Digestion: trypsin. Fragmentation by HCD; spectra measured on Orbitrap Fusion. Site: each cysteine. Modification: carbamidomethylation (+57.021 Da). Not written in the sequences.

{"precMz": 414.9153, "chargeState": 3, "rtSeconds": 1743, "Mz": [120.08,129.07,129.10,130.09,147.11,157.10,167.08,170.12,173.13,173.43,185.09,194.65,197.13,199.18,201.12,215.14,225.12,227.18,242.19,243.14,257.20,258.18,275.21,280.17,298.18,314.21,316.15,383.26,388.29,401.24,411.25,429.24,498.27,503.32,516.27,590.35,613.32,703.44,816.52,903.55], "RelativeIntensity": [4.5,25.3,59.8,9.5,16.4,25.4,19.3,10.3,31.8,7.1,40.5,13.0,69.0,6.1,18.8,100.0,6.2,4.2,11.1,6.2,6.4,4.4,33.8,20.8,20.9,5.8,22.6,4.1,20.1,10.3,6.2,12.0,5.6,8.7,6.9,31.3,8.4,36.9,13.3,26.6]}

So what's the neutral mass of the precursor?
Neutral mass: 1241.724 Da; formula: (m/z − 1.00728) × 3.

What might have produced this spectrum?
EIPSILSDIKK (99%)

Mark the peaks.
147.11 (y1); 275.21 (y2); 388.29 (y3); 194.65 (y3 2+); 503.32 (y4); 590.35 (y5); 703.44 (y6); 816.52 (y7); 903.55 (y8); 243.14 (b2); 129.10 (y1-H2O); 130.09 (y1-NH3); 257.20 (y2-H2O); 258.18 (y2-NH3); 225.12 (b2-H2O); 215.14 (a2); 157.10 (internal-PS-CO); 167.08 (internal-PS-H2O); 173.13 (internal-SI-CO); 185.09 (internal-PS); 199.18 (internal-IL-CO); 201.12 (internal-SI); 227.18 (internal-IL); 242.19 (internal-IK); 280.17 (internal-IPS-H2O); 298.18 (internal-IPS); 314.21 (internal-SIL); 316.15 (internal-LSD); 401.24 (internal-SILS); 429.24 (internal-ILSD); 613.32 (internal-PSILSD)

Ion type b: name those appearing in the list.
b2.

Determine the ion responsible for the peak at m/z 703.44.
Identity of m/z 703.44: y6 - the last 6 residues (LSDIKK), charge 1+.